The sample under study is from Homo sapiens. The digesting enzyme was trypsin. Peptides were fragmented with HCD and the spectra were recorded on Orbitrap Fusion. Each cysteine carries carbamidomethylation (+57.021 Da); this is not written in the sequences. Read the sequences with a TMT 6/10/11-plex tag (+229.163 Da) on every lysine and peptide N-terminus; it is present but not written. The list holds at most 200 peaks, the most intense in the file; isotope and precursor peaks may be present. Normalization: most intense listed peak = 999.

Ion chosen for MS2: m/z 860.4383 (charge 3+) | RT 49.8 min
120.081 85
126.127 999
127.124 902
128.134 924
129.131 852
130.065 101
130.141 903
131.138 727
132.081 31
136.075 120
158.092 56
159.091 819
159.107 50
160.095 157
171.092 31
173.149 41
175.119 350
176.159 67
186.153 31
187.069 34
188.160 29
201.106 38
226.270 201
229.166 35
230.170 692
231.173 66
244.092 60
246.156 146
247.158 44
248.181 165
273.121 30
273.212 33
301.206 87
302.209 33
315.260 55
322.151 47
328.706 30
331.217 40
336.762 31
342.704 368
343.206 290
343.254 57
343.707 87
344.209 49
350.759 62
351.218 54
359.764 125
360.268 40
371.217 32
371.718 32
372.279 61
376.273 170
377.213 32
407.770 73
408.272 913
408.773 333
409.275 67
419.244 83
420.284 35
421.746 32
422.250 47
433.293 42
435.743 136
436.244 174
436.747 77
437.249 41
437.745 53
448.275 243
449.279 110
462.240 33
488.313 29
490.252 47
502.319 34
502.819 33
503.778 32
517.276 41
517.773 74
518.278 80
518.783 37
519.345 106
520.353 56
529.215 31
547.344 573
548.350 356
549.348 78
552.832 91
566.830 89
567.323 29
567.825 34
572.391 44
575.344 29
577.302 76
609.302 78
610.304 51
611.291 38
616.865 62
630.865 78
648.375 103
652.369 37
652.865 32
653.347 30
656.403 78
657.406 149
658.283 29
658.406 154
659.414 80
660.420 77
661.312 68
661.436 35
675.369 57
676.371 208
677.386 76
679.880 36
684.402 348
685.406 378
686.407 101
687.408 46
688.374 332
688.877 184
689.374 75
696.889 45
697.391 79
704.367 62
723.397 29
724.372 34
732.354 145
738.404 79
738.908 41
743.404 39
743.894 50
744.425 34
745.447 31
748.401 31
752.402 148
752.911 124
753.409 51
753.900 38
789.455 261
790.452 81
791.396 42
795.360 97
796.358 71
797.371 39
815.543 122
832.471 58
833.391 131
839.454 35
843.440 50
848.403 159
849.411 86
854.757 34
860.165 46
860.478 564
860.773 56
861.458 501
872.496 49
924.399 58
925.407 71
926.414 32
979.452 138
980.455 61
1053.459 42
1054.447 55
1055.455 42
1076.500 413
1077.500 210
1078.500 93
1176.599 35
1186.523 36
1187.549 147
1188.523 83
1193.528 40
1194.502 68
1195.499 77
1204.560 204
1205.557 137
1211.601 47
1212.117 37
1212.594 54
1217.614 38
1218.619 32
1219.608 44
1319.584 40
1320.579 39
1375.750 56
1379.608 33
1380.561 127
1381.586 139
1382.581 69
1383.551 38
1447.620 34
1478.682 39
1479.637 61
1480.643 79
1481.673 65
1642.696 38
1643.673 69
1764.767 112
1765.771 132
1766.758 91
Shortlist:
  LKN[+0.9840]TSEQDQPMGGWEMIR - 0.99
Modifications: deamidation on N3
Molecular formula: C105[13C]8H181N27[15N]2O35S2
Backbone bonds with an ion: 13 of 17
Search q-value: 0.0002
Organism: Homo sapiens
Marked peaks: y1 at 175.119, y3 at 419.244, y6 at 791.396, y7 at 848.403, y8 at 979.452, y9 at 1076.500, y10 at 1204.560, y11 at 1319.584, y12 at 1447.620, y15 at 1764.767, b1 at 343.254, b2++ at 350.759, b3 at 815.543, b3++ at 408.272, b5++ at 502.319, b6++ at 566.830, b7++ at 630.865, b8 at 1375.750, b8++ at 688.374, b9++ at 752.402, y1-NH3 at 158.092, y10-NH3 at 1187.549, b9-H2O++ at 743.404, b9-NH3++ at 743.894, a1 at 315.260, prec-NH3+++ at 854.757, imm(W) at 159.091, whole tag at 230.170, reporter at 126.127, reporter at 127.124, reporter at 128.134, reporter at 129.131, reporter at 130.141, reporter at 131.138, imm(W) M+1 at 160.095, whole tag M+1 at 231.173, b3++ M+1 at 408.773, b3++ M+2 at 409.275, b5++ M+1 at 502.819, b8++ M+1 at 688.877, b8++ M+2 at 689.374, y7 M+1 at 849.411, y8 M+1 at 980.455, y9 M+1 at 1077.500, y9 M+2 at 1078.500, y10 M+1 at 1205.557, y11 M+1 at 1320.579, y15 M+1 at 1765.771